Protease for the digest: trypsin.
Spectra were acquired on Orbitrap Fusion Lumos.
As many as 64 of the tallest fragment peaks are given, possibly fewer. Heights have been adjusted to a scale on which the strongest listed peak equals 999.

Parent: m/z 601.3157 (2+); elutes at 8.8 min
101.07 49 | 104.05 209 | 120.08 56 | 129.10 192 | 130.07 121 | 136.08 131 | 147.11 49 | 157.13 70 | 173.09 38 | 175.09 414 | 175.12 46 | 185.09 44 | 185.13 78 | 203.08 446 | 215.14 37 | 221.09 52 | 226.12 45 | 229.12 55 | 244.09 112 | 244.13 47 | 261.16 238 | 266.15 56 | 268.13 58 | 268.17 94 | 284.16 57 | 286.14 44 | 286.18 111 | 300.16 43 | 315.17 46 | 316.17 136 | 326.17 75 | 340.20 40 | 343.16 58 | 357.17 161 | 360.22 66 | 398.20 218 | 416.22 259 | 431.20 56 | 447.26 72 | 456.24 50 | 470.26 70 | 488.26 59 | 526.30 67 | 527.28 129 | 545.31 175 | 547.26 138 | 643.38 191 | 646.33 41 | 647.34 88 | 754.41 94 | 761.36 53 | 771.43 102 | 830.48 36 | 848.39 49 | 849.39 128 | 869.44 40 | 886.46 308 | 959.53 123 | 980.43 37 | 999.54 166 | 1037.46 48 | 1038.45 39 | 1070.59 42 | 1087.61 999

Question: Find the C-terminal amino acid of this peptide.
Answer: K, that is, lysine.

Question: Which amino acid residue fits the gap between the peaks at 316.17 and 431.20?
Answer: The two peaks differ by 115.03; this matches aspartate (D), residue mass 115.03.

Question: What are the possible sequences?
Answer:
1) MALDQVPSVNK (prob. 99%)

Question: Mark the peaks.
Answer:
mz,ion
101.07,imm(Q)
104.05,imm(M)
129.10,y1-18
147.11,y1
175.09,a2
203.08,b2
244.13,y2-17
261.16,y2
266.15,VPS-18 internal
284.16,VPS internal
300.16,ALD internal
316.17,b3
343.16,DQV internal
357.17,LDQ internal
360.22,y3
398.20,PSVN internal
431.20,b4
447.26,y4
456.24,LDQV internal
526.30,y5-18
527.28,y5-17
643.38,y6
754.41,y7-17
771.43,y7
869.44,y8-17
886.46,y8
999.54,y9
1070.59,y10